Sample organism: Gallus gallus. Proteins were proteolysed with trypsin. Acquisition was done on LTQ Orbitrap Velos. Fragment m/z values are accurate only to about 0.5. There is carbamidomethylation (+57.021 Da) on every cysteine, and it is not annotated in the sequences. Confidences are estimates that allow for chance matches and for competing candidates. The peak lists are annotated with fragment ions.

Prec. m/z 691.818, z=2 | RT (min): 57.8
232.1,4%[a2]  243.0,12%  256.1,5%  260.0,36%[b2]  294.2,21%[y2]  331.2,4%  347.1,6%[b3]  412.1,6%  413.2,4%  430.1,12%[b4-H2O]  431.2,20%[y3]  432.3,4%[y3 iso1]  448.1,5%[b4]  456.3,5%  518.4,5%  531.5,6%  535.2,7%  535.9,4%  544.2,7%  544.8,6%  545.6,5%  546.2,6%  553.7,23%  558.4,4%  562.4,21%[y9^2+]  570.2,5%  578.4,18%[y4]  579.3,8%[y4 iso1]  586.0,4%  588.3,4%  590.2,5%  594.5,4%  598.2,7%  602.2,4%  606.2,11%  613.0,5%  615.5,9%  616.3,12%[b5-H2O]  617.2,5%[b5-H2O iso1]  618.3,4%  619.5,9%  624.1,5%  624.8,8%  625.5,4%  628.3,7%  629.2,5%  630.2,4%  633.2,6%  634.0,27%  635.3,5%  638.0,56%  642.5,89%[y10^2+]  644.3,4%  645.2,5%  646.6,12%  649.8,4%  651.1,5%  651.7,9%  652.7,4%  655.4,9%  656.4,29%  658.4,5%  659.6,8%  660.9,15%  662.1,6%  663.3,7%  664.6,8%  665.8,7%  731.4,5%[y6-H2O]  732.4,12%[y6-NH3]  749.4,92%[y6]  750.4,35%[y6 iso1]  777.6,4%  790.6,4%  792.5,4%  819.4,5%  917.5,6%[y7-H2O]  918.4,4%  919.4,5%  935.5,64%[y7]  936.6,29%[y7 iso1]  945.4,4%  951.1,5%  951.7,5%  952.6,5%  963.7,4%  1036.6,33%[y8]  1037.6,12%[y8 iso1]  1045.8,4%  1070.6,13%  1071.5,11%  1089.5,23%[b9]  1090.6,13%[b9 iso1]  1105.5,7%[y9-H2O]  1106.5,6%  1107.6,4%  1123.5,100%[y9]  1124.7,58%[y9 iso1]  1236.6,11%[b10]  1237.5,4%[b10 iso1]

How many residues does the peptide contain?
The peptide is 11 residues long.

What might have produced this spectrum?
#1 VCSTWGNFHFK - very strong

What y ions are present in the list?
y2, y3, y4, y6, y7, y8, y9 and y10.

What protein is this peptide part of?
VWFD domain-containing protein (MUC5ACL, A0A8V0ZTK4), residues 29 to 39 (shared; other genes: 1).

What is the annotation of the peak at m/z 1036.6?
mz=1036.6; ion=y8; description=the last 8 residues (TWGNFHFK), charge 1+

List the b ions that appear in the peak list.
b2, b3, b4, b9 and b10.